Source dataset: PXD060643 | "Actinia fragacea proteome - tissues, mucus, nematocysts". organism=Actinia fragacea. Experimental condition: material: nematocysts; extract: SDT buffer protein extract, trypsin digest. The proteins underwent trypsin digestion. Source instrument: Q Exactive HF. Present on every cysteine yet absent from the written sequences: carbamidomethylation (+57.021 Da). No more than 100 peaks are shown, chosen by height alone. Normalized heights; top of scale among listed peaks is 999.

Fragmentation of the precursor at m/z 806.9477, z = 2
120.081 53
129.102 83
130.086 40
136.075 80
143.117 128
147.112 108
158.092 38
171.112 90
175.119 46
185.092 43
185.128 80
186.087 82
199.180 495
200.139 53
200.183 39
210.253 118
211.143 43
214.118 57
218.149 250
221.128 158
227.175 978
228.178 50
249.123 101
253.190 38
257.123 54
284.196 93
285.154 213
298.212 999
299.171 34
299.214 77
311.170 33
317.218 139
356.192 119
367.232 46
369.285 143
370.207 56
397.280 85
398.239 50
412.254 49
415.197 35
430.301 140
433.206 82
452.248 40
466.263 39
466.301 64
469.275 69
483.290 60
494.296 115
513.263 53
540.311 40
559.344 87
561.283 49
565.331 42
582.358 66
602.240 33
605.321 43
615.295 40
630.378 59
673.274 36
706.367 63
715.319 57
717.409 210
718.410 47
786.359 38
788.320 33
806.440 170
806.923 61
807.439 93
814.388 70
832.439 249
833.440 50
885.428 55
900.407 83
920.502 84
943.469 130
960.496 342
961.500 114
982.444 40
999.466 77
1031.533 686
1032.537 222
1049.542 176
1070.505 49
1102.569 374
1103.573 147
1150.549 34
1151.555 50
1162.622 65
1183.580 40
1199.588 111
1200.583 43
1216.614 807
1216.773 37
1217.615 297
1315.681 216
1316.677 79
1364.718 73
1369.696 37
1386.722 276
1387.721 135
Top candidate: no reliable match
Precursor neutral mass: 1611.881 Da